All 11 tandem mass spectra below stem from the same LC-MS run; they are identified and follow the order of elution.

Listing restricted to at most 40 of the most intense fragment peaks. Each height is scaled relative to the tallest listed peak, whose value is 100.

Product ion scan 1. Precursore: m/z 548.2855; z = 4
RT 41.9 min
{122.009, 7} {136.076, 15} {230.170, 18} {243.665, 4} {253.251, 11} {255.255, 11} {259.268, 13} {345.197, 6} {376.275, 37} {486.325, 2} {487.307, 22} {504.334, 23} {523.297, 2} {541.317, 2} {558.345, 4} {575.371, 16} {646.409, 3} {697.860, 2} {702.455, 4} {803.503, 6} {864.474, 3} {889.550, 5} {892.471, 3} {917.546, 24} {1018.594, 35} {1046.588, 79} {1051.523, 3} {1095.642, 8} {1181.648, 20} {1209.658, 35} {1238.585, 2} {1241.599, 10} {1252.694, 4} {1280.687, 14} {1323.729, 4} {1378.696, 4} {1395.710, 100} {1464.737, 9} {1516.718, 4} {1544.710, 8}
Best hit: [+229.1629]-DK[+229.1629]TNEYADC[+45.9877]AAQK[+229.1629], 90%
Protein: Late embryogenesis abundant protein ECP63-like domain-containing protein (KIW84_062107, A0A9D5A5D8) | Taxon: Pisum sativum
Explained peaks:
  136.076 imm Y
  230.170 cleaved tag
  345.197 b1
  376.275 y1
  486.325 y2-H2O
  487.307 y2-NH3
  504.334 y2
  558.345 y3-NH3
  575.371 y3
  646.409 y4
  702.455 b2
  803.503 b3
  889.550 a4
  917.546 b4
  1018.594 a5
  1046.588 b5
  1209.658 b6
  1252.694 a7
  1280.687 b7
  1378.696 b8-NH3
  1395.710 b8
  1516.718 a9
  1544.710 b9

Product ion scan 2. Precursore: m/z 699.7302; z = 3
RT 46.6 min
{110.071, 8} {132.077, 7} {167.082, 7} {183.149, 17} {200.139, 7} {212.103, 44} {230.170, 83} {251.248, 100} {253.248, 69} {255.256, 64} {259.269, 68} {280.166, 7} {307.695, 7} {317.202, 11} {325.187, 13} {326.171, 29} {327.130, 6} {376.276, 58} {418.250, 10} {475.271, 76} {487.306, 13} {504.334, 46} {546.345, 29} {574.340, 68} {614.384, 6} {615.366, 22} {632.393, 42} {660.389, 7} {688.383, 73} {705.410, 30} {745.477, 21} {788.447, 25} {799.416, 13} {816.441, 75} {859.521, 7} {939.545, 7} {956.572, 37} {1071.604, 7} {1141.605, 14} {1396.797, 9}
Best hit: (tmt)-STGVNQPLDPNIQQK(tmt), 99%
Precursor mass error: +2.7 ppm | Explained intensity: 68% | Protein: Uncharacterized protein (KIW84_030932, A0A9D4XPH3) | Taxon: Pisum sativum
Explained peaks:
  212.103 internal PN
  230.170 cleaved tag
  317.202 b1
  325.187 internal PNI
  326.171 internal PLD
  327.130 internal DPN
  376.276 y1
  418.250 b2
  475.271 b3
  487.306 y2-NH3
  504.334 y2
  546.345 a4
  574.340 b4
  614.384 y3-H2O
  615.366 y3-NH3
  632.393 y3
  660.389 a5
  688.383 b5
  745.477 y4
  788.447 a6
  799.416 b6-NH3
  816.441 b6
  859.521 y5
  939.545 y6-NH3
  956.572 y6
  1071.604 y7
  1141.605 b9

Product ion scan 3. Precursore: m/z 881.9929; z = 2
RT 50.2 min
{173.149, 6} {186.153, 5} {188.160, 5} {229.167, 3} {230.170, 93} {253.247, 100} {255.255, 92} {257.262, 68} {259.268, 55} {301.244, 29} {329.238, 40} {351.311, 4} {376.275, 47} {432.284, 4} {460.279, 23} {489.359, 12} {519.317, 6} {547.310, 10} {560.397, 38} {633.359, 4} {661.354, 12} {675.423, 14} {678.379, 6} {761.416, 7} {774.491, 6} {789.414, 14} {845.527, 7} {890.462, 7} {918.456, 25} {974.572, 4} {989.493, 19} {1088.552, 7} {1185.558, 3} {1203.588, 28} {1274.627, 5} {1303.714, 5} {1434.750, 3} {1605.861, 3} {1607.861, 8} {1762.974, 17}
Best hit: (tmt)-VMSNQEAVDAIK(tmt), 99%
Precursor mass error: +0.7 ppm | Explained intensity: 57% | Protein: protein-serine/threonine phosphatase (KIW84_044255, A0A9D4XI04) | Taxon: Pisum sativum
Explained peaks:
  230.170 cleaved tag
  301.244 a1
  329.238 b1
  376.275 y1
  432.284 a2
  460.279 b2
  489.359 y2
  519.317 a3
  547.310 b3
  560.397 y3
  633.359 a4
  661.354 b4
  675.423 y4
  761.416 a5
  774.491 y5
  789.414 b5
  845.527 y6
  890.462 a6
  918.456 b6
  974.572 y7
  989.493 b7
  1088.552 b8
  1203.588 b9
  1274.627 b10
  1303.714 y10
  1434.750 y11
  1762.974 precursor

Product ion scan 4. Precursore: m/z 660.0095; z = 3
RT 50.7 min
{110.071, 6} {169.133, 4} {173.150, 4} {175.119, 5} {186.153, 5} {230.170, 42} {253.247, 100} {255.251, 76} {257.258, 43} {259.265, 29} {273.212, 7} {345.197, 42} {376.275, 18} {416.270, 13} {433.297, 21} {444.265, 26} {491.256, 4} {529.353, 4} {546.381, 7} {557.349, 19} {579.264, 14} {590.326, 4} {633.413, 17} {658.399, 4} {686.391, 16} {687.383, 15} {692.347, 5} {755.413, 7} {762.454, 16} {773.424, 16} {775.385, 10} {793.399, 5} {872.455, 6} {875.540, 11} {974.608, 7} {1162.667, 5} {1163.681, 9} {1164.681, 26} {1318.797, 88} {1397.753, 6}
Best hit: (tmt)-DSM(ox)ITEALNAPVSTQR, 90%
Precursor mass error: +1.4 ppm | Explained intensity: 20% | Protein: Peroxygenase (KIW84_063752, A0A9D4W9R0) | Taxon: Pisum sativum
Explained peaks:
  175.119 y1
  230.170 cleaved tag
  345.197 b1
  491.256 y4
  579.264 b3
  590.326 y5
  687.383 y6
  692.347 b4
  775.385 b5-H2O
  793.399 b5
  872.455 y8
Likely interfering peptide: (tmt)-DVIESIGK(tmt), charge 2, m/z 659.90; its peaks: y1 376.275, y2 433.297, b2 444.265, y3 546.381, b3 557.349, y4 633.413, b4 686.391, y5 762.454, b5 773.424, y6 875.540, y7 974.608

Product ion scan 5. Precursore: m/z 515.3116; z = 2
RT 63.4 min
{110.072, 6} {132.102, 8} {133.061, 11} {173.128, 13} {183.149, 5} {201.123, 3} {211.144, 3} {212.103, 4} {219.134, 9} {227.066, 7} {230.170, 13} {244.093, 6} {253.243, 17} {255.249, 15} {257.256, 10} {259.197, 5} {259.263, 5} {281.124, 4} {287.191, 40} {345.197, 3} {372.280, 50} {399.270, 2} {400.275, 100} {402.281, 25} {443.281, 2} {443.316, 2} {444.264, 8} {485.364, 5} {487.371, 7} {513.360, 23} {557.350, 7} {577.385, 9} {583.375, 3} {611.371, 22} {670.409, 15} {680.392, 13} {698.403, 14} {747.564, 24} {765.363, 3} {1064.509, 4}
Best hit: (tmt)-GIPNSISI, 99%
Precursor mass error: +1.7 ppm | Explained intensity: 59%
Explained peaks:
  132.102 y1
  183.149 internal IP-CO
  201.123 y2-H2O
  211.144 internal IP
  212.103 internal PN
  219.134 y2
  230.170 cleaved tag
  259.197 a1
  287.191 b1
  372.280 a2
  400.275 b2
  583.375 a4
  611.371 b4
  670.409 a5
  680.392 b5-H2O
  698.403 b5

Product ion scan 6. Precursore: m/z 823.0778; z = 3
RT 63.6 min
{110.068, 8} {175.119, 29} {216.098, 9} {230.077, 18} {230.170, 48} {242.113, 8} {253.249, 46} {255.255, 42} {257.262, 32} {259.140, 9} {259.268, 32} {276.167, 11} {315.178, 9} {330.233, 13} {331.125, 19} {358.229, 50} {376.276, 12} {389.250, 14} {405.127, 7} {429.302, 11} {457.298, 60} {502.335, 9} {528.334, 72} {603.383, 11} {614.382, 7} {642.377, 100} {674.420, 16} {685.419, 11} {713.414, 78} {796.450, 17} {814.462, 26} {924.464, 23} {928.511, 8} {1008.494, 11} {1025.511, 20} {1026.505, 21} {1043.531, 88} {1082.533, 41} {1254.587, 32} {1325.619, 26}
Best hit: [+229.1629]-QVANATNDVAGDGTTC[+45.9877]ATILTR, 90%
Protein: Chaperonin CPN60-2, mitochondrial (KIW84_064624, A0A9D5ABC0) | Taxon: Pisum sativum
Explained peaks:
  175.119 y1
  216.098 internal TN
  230.077 internal ND
  230.170 cleaved tag
  259.140 y2-NH3
  276.167 y2
  330.233 a1
  331.125 internal TND
  358.229 b1
  389.250 y3
  429.302 a2
  457.298 b2
  502.335 y4
  528.334 b3
  603.383 y5
  614.382 a4
  642.377 b4
  674.420 y6
  685.419 a5
  713.414 b5
  796.450 b6-H2O
  814.462 b6
  924.464 y8
  928.511 b7
  1008.494 y9-NH3
  1025.511 y9
  1026.505 b8-NH3
  1043.531 b8
  1082.533 y10
  1254.587 y12
  1325.619 y13

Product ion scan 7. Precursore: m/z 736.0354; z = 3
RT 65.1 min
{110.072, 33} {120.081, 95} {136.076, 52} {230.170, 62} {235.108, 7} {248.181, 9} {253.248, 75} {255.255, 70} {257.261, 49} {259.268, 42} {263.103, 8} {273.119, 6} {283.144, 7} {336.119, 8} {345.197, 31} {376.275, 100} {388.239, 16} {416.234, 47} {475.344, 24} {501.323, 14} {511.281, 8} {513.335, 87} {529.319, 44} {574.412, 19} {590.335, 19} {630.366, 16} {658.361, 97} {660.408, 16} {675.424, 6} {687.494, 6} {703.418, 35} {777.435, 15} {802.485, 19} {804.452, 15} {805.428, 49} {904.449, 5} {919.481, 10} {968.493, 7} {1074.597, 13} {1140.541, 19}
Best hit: (tmt)-DAIEFYGDFDGSFHK(tmt), 99%
Precursor mass error: +2.7 ppm | Explained intensity: 67%
Explained peaks:
  110.072 imm H
  120.081 imm F
  136.076 imm Y
  230.170 cleaved tag
  235.108 internal SF
  263.103 internal DF
  336.119 internal YGD
  345.197 b1
  376.275 y1
  388.239 a2
  416.234 b2
  501.323 a3
  513.335 y2
  529.319 b3
  630.366 a4
  658.361 b4
  660.408 y3
  777.435 a5
  804.452 y5
  805.428 b5
  919.481 y6
  968.493 b6
  1140.541 b8
Likely interfering peptide: (tmt)-VSSSLVSQGVETDIVVK(tmt), charge 3, m/z 735.76; its peaks: y2 475.344, y3 574.412, b4 590.335, y4 687.494, b5 703.418, b6 802.485, b9 1074.597

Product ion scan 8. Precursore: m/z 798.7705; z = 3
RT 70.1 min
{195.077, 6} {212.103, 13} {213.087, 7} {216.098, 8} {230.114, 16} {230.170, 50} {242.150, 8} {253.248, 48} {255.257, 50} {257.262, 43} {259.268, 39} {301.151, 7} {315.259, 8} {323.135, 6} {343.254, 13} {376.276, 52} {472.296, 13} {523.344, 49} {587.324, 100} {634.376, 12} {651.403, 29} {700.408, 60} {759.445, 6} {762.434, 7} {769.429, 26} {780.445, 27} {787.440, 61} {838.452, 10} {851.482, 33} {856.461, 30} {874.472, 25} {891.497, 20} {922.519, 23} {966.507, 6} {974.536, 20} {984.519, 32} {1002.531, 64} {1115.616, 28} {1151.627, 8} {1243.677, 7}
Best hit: (tmt)-IEDLSSQLQTQAAEQFK(tmt), 99%
Precursor mass error: +2.2 ppm | Explained intensity: 78% | Protein: NAC-A/B domain-containing protein (KIW84_032764, A0A9D4XU61) | Taxon: Pisum sativum
Explained peaks:
  212.103 internal QT-H2O
  216.098 internal SQ
  230.114 internal QT
  230.170 cleaved tag
  242.150 internal QL
  301.151 internal TQA
  315.259 a1
  343.254 b1
  376.276 y1
  472.296 b2
  523.344 y2
  587.324 b3
  634.376 y3-NH3
  651.403 y3
  700.408 b4
  759.445 a5
  762.434 y4-H2O
  769.429 b5-H2O
  780.445 y4
  787.440 b5
  851.482 y5
  856.461 b6-H2O
  874.472 b6
  922.519 y6
  974.536 a7
  984.519 b7-H2O
  1002.531 b7
  1115.616 b8
  1151.627 y8
  1243.677 b9

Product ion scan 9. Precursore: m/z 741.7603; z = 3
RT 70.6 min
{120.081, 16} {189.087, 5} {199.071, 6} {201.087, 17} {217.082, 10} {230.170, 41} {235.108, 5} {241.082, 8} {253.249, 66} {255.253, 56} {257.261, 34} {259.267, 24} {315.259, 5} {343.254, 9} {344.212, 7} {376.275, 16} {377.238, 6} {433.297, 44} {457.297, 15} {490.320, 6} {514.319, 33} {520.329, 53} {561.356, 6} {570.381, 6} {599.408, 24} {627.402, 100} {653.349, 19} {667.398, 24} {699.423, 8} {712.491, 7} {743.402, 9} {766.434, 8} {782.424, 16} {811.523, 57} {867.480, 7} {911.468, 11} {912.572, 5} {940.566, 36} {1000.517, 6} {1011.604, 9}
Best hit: (tmt)-STPINEEIPPLLEAGGK(tmt), 85%
Precursor mass error: +1.2 ppm | Explained intensity: 14% | Protein: Villin-2 (KIW84_032499, A0A9D4XV13) | Taxon: Pisum sativum
Explained peaks:
  230.170 cleaved tag
  376.275 y1
  433.297 y2
  490.320 y3
  561.356 y4
  1000.517 b7
Likely interfering peptide: (tmt)-LNGLLAEASSEEDFSGK(tmt), charge 3, m/z 742.39; its peaks: b2 457.297, b3 514.319, y3 520.329, b4 627.402, y4 667.398, y5 782.424, b6 811.523, y6 911.468, b7 940.566, b8 1011.604

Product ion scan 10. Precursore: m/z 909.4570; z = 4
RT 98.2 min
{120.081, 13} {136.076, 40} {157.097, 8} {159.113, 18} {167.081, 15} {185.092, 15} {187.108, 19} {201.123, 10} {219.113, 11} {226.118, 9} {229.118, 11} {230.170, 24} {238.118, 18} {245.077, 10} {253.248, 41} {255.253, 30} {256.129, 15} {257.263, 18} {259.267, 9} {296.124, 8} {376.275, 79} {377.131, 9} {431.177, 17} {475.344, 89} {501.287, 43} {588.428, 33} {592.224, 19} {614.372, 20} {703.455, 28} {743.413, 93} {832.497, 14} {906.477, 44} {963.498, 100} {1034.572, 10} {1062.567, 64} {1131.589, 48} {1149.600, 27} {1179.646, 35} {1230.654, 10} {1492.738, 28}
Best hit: [+229.1629]-VGDIEYGVSVEDIFAVEPSAC[+45.9877]PSYEDIVK[+229.1629], 90%
Protein: Poly [ADP-ribose] polymerase (KIW84_074439, A0A9D4VTX5) | Taxon: Pisum sativum
Explained peaks:
  120.081 imm F
  136.076 imm Y
  157.097 internal GV
  159.113 internal VS-CO
  167.081 internal PS-H2O
  185.092 internal PS
  187.108 internal VS
  201.123 internal DI-CO
  219.113 internal FA
  229.118 internal DI
  230.170 cleaved tag
  238.118 internal PSA-H2O
  245.077 internal ED
  256.129 internal PSA
  376.275 y1
  431.177 internal SVED
  475.344 y2
  501.287 b3
  588.428 y3
  592.224 internal PSYED
  614.372 b4
  703.455 y4
  743.413 b5
  832.497 y5
  906.477 b6
  963.498 b7
  1034.572 a8
  1062.567 b8
  1131.589 b9-H2O
  1149.600 b9
  1179.646 y8
  1230.654 b10-H2O
  1492.738 b12

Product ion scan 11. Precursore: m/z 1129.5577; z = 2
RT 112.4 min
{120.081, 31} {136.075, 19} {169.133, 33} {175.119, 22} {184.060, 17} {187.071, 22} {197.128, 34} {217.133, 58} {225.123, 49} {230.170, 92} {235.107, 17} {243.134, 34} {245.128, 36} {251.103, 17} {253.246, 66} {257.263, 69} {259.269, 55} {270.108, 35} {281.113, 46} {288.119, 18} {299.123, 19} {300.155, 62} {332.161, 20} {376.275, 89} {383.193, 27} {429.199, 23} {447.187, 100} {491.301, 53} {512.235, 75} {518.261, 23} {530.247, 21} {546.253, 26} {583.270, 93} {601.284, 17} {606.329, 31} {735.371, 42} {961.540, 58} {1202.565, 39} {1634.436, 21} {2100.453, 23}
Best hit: [+42.0106]-SLGETAC[+45.9877]SYALLILEDDK[+229.1629], 90%
Explained peaks:
  136.075 imm Y
  187.071 internal GE
  225.123 b2-H2O
  230.170 cleaved tag
  235.107 internal YA
  243.134 b2
  251.103 internal SY
  270.108 internal GET-H2O
  288.119 internal GET
  300.155 b3
  376.275 y1
  429.199 b4
  491.301 y2
  512.235 b5-H2O
  530.247 b5
  583.270 b6-H2O
  601.284 b6
  606.329 y3
  735.371 y4
  961.540 y6

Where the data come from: Sample organism: Lathyrus oleraceus subsp. oleraceus. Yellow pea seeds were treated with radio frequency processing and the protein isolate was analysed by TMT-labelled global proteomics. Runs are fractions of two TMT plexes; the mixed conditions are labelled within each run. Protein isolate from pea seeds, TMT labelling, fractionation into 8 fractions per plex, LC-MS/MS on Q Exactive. Sample conditions: material: seed protein isolate. enzyme=trypsin. The data come from Q Exactive.